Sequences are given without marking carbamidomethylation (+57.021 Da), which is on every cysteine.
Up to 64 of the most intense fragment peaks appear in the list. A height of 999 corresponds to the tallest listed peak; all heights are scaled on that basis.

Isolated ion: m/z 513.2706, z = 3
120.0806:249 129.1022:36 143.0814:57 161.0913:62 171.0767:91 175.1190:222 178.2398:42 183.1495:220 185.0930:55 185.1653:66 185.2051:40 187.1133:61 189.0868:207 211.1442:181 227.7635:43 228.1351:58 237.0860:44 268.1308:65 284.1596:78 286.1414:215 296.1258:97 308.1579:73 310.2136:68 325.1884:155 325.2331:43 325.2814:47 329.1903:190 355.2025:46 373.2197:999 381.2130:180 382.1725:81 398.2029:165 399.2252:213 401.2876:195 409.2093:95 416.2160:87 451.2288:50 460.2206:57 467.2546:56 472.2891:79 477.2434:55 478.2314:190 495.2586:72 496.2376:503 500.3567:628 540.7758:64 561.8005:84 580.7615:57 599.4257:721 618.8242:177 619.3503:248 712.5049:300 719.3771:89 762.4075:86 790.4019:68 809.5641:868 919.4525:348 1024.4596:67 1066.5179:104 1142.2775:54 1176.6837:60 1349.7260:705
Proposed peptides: unassigned
Neutral mass: 1536.790 Da

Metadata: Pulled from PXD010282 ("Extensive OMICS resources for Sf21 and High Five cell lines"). Organisms in this study: Spodoptera frugiperda and Trichoplusia ni. Recorded for this sample: strain: High Five; material: cells; extract: tryptic peptides, high pH reversed-phase prefractionated; method: MaxQuant Andromeda peak list, HCD FTMS. Digested with trypsin. The peak lists were processed by MaxQuant, which moves fragments of known charge to their 1+ m/z.